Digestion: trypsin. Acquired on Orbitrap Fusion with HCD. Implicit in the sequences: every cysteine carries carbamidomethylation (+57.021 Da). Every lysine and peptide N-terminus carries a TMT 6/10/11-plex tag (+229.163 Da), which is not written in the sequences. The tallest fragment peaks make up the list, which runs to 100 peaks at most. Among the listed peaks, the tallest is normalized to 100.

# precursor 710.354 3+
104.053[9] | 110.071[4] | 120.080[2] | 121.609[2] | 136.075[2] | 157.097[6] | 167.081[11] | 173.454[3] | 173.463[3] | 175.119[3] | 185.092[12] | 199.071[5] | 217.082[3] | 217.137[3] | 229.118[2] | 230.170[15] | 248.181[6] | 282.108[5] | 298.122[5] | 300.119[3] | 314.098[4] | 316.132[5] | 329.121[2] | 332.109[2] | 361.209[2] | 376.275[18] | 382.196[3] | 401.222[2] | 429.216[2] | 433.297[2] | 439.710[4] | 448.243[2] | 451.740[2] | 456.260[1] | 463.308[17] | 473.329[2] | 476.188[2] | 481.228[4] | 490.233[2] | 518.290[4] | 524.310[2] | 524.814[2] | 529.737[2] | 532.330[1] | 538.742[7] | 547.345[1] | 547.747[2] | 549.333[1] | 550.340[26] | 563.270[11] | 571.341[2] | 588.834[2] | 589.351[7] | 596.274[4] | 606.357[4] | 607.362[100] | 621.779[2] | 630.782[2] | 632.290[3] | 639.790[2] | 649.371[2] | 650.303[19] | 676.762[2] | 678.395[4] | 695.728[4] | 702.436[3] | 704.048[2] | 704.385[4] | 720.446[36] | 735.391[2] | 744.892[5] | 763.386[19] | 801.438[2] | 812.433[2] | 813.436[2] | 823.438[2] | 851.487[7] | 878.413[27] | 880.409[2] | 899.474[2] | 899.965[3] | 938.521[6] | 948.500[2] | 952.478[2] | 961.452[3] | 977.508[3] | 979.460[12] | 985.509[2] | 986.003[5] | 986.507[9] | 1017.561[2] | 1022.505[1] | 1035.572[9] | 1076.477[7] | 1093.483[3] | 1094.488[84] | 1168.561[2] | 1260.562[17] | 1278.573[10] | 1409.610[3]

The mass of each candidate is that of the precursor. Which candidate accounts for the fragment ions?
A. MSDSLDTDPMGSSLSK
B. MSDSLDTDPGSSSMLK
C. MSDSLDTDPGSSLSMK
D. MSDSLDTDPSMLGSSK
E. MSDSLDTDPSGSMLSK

Candidate D. Counting the matched b and y ions gives 13 for A, 12 for B, 12 for C, 19 for D and 15 for E.

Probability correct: 99%
Interpreted peaks: Imm-M 104.05, int. PS-CO 157.10, int. PS-H2O 167.08, int. PS 185.09, int. DT-H2O 199.07, int. DT 217.08, int. LD 229.12, tag ion 230.17, int. DPS-H2O 282.11, int. PSM-H2O 298.12, int. DPS 300.12, int. DTD-H2O 314.10, int. PSM 316.13, int. DTD 332.11, b1 361.21, y1 376.28, int. PSML 429.22, b2 448.24, y2 463.31, y8++ 518.29, y3-H2O 532.33, y3 550.34, b3 563.27, y4-H2O 589.35, y4 607.36, b4-H2O 632.29, b4 650.30, y5-H2O 702.44, y5 720.45, a5 735.39, b5 763.39, y6 851.49, b6 878.41, y7 938.52, b7-H2O 961.45, b7 979.46, y8-H2O 1017.56, y8 1035.57, b8-H2O 1076.48, b8 1094.49, b10-H2O 1260.56, b10 1278.57, b11 1409.61